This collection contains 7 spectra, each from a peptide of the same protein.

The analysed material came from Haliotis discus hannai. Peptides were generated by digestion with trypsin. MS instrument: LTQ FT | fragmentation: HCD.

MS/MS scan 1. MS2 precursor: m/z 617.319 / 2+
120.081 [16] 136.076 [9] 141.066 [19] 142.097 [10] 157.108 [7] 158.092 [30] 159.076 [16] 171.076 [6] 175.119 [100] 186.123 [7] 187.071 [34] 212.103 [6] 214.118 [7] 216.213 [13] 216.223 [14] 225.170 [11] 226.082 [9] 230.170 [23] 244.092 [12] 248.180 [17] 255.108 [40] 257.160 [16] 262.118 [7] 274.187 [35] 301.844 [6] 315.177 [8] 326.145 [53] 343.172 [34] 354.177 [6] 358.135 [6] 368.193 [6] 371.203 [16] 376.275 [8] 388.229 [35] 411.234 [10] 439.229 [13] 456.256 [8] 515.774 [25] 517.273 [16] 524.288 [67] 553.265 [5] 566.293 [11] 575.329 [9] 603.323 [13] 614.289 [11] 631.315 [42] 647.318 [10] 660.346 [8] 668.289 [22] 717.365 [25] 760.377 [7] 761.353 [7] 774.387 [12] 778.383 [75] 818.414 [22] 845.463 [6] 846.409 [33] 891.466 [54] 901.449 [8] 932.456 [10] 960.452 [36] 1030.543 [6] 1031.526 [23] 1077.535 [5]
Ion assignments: 175.119 y1, 274.187 y2, 388.229 y3, 517.273 y4, 631.315 y5, 778.383 y6, 891.466 y7, 524.288 y8^2, 187.071 b2, 343.172 b3, 456.256 b4, 603.323 b5, 717.365 b6, 846.409 b7, 960.452 b8, 157.108 y1-H2O, 158.092 y1-NH3, 257.160 y2-NH3, 371.203 y3-NH3, 614.289 y5-NH3, 760.377 y6-H2O, 761.353 y6-NH3, 1030.543 y8-NH3, 515.774 y8-NH3^2, 326.145 b3-NH3, 439.229 b4-NH3, 159.076 a2, 315.177 a3, 575.329 a5, 818.414 a7, 932.456 a8, 186.123 internal NV-CO, 214.118 internal NV, 226.082 internal NE-H2O, 244.092 internal NE, 262.118 internal FN, 358.135 internal NEN, 120.081 F immonium
Proposed peptides:
#1 ADRLFNENVR (0.99)

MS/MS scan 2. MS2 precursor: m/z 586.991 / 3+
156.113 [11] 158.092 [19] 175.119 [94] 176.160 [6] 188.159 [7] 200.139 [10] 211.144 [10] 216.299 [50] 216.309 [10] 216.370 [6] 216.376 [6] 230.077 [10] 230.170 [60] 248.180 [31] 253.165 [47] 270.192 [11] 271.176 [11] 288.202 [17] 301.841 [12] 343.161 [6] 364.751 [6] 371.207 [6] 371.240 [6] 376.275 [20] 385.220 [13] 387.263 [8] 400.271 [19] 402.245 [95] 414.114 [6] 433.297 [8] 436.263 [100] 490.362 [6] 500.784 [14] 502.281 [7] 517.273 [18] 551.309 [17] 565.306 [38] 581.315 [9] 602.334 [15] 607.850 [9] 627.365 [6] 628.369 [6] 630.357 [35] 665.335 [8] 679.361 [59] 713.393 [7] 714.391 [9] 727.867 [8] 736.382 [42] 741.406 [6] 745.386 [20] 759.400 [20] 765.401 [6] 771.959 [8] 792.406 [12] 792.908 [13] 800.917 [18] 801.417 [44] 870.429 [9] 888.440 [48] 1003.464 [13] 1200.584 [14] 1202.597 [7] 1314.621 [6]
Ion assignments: 175.119 y1, 288.202 y2, 402.245 y3, 517.273 y4, 630.357 y5, 759.400 y6, 888.440 y7, 1003.464 y8, 745.386 y10^2, 270.192 b2, 436.263 b5^2, 500.784 b6^2, 565.306 b7^2, 679.361 b9^2, 736.382 b10^2, 158.092 y1-NH3, 271.176 y2-NH3, 385.220 y3-NH3, 870.429 y7-H2O, 253.165 b2-NH3, 727.867 b10-NH3^2, 371.240 a3, 581.315 precursor-NH3^3, 230.077 internal DN, 343.161 internal IDN, 602.334 internal EK(+229.16)D, 230.170 intact tag
Proposed peptides:
#1 LREK(+229.16)DEEIDNIR (0.99)

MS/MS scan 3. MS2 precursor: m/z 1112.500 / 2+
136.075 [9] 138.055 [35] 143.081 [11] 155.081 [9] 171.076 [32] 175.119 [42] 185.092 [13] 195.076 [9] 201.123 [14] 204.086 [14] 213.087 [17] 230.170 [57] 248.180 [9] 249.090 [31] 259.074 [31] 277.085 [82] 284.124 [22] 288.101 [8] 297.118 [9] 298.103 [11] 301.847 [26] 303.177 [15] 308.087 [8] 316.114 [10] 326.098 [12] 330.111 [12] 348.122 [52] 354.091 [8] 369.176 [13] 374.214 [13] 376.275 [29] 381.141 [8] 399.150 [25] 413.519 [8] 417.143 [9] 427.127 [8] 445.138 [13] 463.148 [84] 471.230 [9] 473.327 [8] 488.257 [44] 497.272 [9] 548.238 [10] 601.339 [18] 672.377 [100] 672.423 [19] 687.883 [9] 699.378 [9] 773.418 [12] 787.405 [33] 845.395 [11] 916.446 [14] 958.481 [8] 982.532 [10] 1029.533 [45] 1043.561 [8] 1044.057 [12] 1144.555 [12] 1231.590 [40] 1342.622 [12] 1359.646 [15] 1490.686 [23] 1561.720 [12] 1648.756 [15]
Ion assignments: 175.119 y1, 303.177 y2, 374.214 y3, 488.257 y4, 601.339 y5, 672.377 y6, 787.405 y7, 916.446 y8, 1029.533 y9, 1144.555 y10, 1231.590 y11, 1359.646 y12, 1490.686 y13, 1561.720 y14, 1648.756 y15, 277.085 b2, 348.122 b3, 463.148 b4, 471.230 y4-NH3, 1342.622 y12-NH3, 213.087 b2-CH4SO, 259.074 b2-H2O, 284.124 b3-CH4SO, 330.111 b3-H2O, 399.150 b4-CH4SO, 445.138 b4-H2O, 249.090 a2, 201.123 internal IS, 298.103 internal EAD-H2O, 316.114 internal EAD
Proposed peptides:
#1 M(+15.99)EADISAMQSDLEDAINAQR (0.99)

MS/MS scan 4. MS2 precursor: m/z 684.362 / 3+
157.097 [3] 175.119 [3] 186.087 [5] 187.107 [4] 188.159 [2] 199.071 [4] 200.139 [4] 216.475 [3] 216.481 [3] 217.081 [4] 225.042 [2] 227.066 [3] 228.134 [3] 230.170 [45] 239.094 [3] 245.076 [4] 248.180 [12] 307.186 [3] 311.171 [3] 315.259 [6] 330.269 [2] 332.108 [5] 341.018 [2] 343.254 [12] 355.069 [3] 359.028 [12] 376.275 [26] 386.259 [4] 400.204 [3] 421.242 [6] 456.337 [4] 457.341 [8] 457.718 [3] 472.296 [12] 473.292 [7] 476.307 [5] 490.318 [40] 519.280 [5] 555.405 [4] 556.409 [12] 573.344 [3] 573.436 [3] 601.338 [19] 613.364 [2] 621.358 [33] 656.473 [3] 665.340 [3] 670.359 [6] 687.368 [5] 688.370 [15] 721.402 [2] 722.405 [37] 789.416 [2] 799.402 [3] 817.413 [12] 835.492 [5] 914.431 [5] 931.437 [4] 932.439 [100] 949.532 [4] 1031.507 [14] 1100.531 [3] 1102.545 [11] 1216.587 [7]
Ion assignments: 376.275 y1, 490.318 y2, 621.358 y3, 722.405 y4, 835.492 y5, 949.532 y6, 343.254 b1, 472.296 b2, 601.338 b3, 688.370 b4, 817.413 b5, 932.439 b6, 1031.507 b7, 1102.545 b8, 1216.587 b9, 473.292 y2-NH3, 670.359 b4-H2O, 799.402 b5-H2O, 914.431 b6-H2O, 315.259 a1, 573.344 a3, 789.416 a5, 186.087 internal AN, 199.071 internal ES-H2O, 200.139 internal NL-CO, 217.081 internal ES, 227.066 internal ED-H2O, 228.134 internal NL, 245.076 internal ED, 332.108 internal SED, 230.170 intact tag
Proposed peptides:
#1 (+229.16)-IEESEDVANLTMNK(+229.16) (0.99)

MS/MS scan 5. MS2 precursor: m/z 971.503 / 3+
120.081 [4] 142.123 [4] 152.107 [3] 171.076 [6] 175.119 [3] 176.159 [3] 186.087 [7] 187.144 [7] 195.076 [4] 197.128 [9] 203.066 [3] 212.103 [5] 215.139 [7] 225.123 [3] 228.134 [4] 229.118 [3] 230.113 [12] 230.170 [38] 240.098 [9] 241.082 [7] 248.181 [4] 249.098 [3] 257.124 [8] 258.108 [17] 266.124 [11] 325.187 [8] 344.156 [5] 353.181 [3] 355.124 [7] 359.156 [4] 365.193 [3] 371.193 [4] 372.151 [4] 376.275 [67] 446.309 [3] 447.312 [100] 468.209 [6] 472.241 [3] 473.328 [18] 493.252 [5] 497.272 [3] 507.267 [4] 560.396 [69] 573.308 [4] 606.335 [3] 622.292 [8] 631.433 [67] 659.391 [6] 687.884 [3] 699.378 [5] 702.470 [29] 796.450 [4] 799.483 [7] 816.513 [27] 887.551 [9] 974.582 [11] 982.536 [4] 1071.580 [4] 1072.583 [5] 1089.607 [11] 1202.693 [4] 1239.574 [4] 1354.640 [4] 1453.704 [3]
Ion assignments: 376.275 y1, 447.312 y2, 560.396 y3, 631.433 y4, 702.470 y5, 816.513 y6, 887.551 y7, 974.582 y8, 1089.607 y9, 1202.693 y10, 215.139 b2, 472.241 b4, 1354.640 b11, 1453.704 b12, 799.483 y6-NH3, 1072.583 y9-NH3, 197.128 b2-H2O, 325.187 b3-H2O, 187.144 a2, 186.087 internal AN, 203.066 internal DS, 212.103 internal TQ-H2O, 228.134 internal QV, 229.118 internal DL, 230.113 internal TQ, 240.098 internal QE-H2O, 257.124 internal ANA, 258.108 internal QE, 266.124 internal QH, 344.156 internal SANA, 353.181 internal QEL-H2O, 359.156 internal TQE, 365.193 internal HQV, 371.193 internal QEL, 372.151 internal QEN, 493.252 internal QHQV, 507.267 internal LQHQ, 120.081 F immonium, 230.170 intact tag
Proposed peptides:
#1 LTQENFDLQHQVQELDSANAALAK(+229.16) (0.99)

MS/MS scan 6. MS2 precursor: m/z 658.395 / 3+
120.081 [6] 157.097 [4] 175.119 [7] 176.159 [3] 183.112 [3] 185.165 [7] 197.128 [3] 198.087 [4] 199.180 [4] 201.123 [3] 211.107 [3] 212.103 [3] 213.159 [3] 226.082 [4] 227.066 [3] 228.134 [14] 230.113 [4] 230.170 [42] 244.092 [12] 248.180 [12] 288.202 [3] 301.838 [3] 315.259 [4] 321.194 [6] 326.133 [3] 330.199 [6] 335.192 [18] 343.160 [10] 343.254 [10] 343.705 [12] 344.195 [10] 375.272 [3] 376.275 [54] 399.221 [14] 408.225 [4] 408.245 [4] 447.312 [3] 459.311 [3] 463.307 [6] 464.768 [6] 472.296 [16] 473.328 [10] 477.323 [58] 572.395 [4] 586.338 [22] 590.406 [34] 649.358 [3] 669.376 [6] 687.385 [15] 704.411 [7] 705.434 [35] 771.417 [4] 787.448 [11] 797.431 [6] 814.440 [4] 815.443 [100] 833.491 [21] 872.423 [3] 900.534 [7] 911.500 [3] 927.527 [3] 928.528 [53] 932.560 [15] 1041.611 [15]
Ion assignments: 376.275 y1, 477.323 y2, 590.406 y3, 705.434 y4, 833.491 y5, 932.560 y6, 343.254 b1, 472.296 b2, 586.338 b3, 687.385 b4, 815.443 b5, 928.528 b6, 1041.611 b7, 459.311 y2-H2O, 572.395 y3-H2O, 408.245 y5-H2O^2, 669.376 b4-H2O, 797.431 b5-H2O, 911.500 b6-NH3, 315.259 a1, 787.448 a5, 900.534 a6, 185.165 internal IV-CO, 212.103 internal TQ-H2O, 213.159 internal IV, 226.082 internal EN-H2O, 228.134 internal VQ, 230.113 internal TQ, 244.092 internal EN, 343.160 internal VQD, 230.170 intact tag
Proposed peptides:
#1 (+229.16)-LENTQIIVQDLTK(+229.16) (0.99)

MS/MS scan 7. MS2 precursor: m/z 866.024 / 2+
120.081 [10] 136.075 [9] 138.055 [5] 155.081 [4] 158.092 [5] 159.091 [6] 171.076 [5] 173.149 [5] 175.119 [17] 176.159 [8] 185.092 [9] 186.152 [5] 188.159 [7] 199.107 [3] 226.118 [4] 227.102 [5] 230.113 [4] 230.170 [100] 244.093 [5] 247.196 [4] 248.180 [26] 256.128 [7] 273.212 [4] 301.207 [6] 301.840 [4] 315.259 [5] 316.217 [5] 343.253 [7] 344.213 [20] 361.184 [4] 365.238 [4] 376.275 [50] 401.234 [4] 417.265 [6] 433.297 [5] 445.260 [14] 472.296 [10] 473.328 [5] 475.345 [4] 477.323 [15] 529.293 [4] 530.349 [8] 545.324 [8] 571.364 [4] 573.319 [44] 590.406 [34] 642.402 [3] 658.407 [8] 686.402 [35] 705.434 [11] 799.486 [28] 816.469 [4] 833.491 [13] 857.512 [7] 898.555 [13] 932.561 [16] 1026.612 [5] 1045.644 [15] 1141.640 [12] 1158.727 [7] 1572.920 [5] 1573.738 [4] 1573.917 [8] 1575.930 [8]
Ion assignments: 376.275 y1, 477.323 y2, 590.406 y3, 705.434 y4, 833.491 y5, 932.561 y6, 1045.644 y7, 1158.727 y8, 344.213 b1, 445.260 b2, 573.319 b3, 686.402 b4, 799.486 b5, 898.555 b6, 1026.612 b7, 1141.640 b8, 816.469 y5-NH3, 316.217 a1, 417.265 a2, 545.324 a3, 658.407 a4, 857.512 precursor-NH3^2, 230.113 internal TQ, 244.093 internal QD, 230.170 intact tag
Proposed peptides:
#1 (+229.16)-NTQIIVQDLTK(+229.16) (0.99)

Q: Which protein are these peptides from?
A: Paramyosin (A0A286QYA2).

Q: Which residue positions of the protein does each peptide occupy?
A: LTQENFDLQHQVQELDSANAALAK (202-225), LENTQIIVQDLTK (354-366), NTQIIVQDLTK (356-366), LREKDEEIDNIR (498-509), MEADISAMQSDLEDAINAQR (653-672), ADRLFNENVR (678-687), IEESEDVANLTMNK (805-818).

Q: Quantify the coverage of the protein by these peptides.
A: 93 of 860 amino acid residues (11%).